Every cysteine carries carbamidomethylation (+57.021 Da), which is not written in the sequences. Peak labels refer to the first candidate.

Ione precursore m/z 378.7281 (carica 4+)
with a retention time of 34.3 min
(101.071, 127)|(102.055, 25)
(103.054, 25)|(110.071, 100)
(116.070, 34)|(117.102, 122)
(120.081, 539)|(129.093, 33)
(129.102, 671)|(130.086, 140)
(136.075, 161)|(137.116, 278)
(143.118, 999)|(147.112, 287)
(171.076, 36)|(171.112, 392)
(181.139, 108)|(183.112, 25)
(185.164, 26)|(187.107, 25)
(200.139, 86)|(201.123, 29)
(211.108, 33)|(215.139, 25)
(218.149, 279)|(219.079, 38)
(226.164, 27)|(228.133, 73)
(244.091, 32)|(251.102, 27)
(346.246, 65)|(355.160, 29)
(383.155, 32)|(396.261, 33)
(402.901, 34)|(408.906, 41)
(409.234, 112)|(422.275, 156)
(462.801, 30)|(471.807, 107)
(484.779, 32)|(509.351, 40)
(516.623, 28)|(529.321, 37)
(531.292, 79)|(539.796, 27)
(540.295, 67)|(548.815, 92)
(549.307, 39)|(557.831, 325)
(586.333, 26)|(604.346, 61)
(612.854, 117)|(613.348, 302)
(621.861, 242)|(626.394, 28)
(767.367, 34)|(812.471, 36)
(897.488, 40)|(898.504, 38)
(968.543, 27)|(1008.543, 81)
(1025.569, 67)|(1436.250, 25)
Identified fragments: imm. Q at 101.071, imm. E at 102.055, y1-18 at 129.102, y1-17 at 130.086, a2 at 143.118, y1 at 147.112, b2 at 171.112, y2-18 at 200.139, y2-17 at 201.123, y2 at 218.149, internal-VQ at 228.133, y3 at 346.246, y7(2+) at 422.275, y8-18(2+) at 462.801, y8(2+) at 471.807, y9(2+) at 529.321, y10(2+) at 557.831, y11-18(2+) at 612.854, y11-17(2+) at 613.348, y11(2+) at 621.861
Putative IDs:
  VAVQGDVVRELKAK - 99%
Formula: C66H118N20O20 | Calculated mass: 1510.8831 Da | Mass error: +0.1 ppm | Explained intensity: 61% | Source protein: Bifunctional glutamate/proline--tRNA ligase (EPRS1, P07814) | Position in protein: 757-770 | Taxon: Homo sapiens | Stretches of unproven order: V1-A2, V8-L11

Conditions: Sample organism: Homo sapiens. The digesting enzyme was trypsin. How were the ions fragmented? By HCD.